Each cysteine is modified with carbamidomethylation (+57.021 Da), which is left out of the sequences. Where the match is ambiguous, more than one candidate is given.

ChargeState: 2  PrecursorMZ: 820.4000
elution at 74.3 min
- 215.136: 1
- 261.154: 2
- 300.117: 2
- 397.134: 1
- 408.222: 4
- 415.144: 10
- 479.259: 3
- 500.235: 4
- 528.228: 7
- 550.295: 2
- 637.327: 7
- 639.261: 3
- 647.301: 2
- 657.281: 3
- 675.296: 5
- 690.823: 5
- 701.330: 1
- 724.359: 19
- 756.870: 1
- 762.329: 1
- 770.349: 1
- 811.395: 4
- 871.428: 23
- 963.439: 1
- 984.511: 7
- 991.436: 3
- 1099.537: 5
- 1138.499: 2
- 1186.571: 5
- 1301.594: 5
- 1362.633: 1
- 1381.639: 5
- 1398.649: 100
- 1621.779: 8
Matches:
- QIPDSDLFSSAAFGGK | 99%
Elemental formula: C73H110N18O25 | Theoretical neutral mass: 1638.7890 Da | Mass error: -2.1 ppm | Explained intensity: 86% | Bonds covered: 12 of 15 | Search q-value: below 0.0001 | Measured neutral mass: 1638.785 Da | Stretches of unproven order: Q1-I2, G14-K16
Peaks accounted for:
- 215.136: 1 "?"
- 261.154: 2 "y3"
- 300.117: 2 "int PDS"
- 397.134: 1 "?"
- 408.222: 4 "y4"
- 415.144: 10 "int PDSD"
- 479.259: 3 "y5"
- 500.235: 4 "?"
- 528.228: 7 "int PDSDL"
- 550.295: 2 "y6"
- 637.327: 7 "y7"
- 639.261: 3 "b6-NH3"
- 647.301: 2 "?"
- 657.281: 3 "?"
- 675.296: 5 "int PDSDLF"
- 690.823: 5 "y14-H2O++"
- 701.330: 1 "?"
- 724.359: 19 "y8"
- 756.870: 1 "?"
- 762.329: 1 "?"
- 770.349: 1 "?"
- 811.395: 4 "precursor-H2O++"
- 871.428: 23 "y9"
- 963.439: 1 "?"
- 984.511: 7 "y10"
- 991.436: 3 "?"
- 1099.537: 5 "y11"
- 1138.499: 2 "?"
- 1186.571: 5 "y12"
- 1301.594: 5 "y13"
- 1362.633: 1 "?"
- 1381.639: 5 "?"
- 1398.649: 100 "y14"
- 1621.779: 8 "?"

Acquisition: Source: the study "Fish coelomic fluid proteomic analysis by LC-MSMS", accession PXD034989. Enzyme: trypsin. The instrument was timsTOF Pro.